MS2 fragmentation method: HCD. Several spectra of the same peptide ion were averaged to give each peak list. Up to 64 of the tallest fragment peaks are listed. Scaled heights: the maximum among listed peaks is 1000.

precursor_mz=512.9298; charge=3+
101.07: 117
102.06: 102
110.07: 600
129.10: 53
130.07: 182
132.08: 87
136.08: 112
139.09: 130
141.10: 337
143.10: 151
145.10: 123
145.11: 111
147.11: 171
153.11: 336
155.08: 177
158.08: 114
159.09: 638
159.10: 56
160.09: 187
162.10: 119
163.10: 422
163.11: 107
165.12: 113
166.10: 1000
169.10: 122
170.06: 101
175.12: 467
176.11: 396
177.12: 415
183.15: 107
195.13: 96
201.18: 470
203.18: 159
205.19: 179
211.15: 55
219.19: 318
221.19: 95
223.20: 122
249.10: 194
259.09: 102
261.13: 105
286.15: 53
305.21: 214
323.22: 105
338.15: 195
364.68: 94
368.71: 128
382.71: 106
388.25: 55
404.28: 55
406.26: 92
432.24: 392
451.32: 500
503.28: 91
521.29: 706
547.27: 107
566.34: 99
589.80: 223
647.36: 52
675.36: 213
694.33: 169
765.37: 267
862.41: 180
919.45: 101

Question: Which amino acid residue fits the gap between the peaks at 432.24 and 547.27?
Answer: The distance between the peaks is 115.03, which fits the residue mass of aspartate (D), 115.03.

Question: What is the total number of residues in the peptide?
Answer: The peptide is 11 residues long.

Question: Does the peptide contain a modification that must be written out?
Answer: Yes, the peptide bears an iTRAQ 8-plex tag on the N-terminus.

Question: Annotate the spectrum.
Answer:
175.12  y1 +R
432.24  y3 +WA
547.27  y4 +D
694.33  y5 +F
765.37  y6 +A
862.41  y7 +P
919.45  y8 +G
406.26  b1 +(itraq8)-T
521.29  b2 +D
675.36  b4 +PG
503.28  b2-H2O
647.36  a4
159.09  imm. W
305.21  whole tag

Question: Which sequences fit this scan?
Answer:
1. (itraq8)-TDPGPAFDWAR, very strong, 99%